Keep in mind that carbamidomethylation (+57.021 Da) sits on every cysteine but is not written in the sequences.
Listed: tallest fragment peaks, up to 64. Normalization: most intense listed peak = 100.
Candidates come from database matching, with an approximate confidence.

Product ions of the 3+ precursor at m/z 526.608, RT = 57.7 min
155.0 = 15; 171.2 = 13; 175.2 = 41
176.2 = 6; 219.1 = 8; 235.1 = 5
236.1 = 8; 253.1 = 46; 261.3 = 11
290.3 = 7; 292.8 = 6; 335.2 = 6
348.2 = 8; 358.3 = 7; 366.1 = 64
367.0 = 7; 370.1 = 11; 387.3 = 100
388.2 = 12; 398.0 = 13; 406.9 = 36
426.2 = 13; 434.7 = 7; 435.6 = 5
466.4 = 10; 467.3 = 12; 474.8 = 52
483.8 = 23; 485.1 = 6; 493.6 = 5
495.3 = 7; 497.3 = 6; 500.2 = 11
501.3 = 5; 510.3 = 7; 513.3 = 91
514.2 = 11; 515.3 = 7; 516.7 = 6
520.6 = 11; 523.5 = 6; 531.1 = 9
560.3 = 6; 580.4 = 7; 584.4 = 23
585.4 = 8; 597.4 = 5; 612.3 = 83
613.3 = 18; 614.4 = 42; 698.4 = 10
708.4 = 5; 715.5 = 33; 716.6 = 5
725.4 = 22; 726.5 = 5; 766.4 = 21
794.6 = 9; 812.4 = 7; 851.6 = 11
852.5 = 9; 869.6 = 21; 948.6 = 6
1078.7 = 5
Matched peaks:
y1	175.2
y2	290.3
y3	387.3
y4	500.2
y5	614.4
y6	715.5
y6(2+)	358.3
y7	812.4
y7(2+)	406.9
y9(2+)	483.8
b2	253.1
b3	366.1
b4	513.3
b5	612.3
b7	766.4
b10	1078.7
y3-NH3	370.1
y5-NH3	597.4
y6-NH3	698.4
y7-H2O(2+)	398.0
y8-H2O(2+)	426.2
b2-H2O	235.1
b2-NH3	236.1
b3-H2O	348.2
b4-H2O	495.3
a5	584.4
p-H2O(3+)	520.6
b3+i	367.0
y3+i	388.2
b4+i	514.2
b5+i	613.3
y6+i	716.6
Possible peptides: {"N[Deamidated]HLFVPGPTNIPDR": "95%"}
PTMs: deamidation on N1
Formula: C71H108N20O21
Organism: Methylorubrum extorquens
Observed mass: 1576.802 Da
Order taken from the database: N1-H2, P6-G7

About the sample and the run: The sample was obtained from Methylorubrum extorquens PA1. Cells lysed in 8 M urea by sonication, reduced with TCEP, alkylated with iodoacetamide, trypsin-digested, C18-desalted; nanoLC on a 50 cm EASY-Spray C18 column, Orbitrap Fusion DDA top-speed with HCD and ion-trap MS2. Proteolysis: trypsin. These are HCD spectra acquired on Orbitrap Fusion. MS2 resolution: low (0.5 m/z tolerance).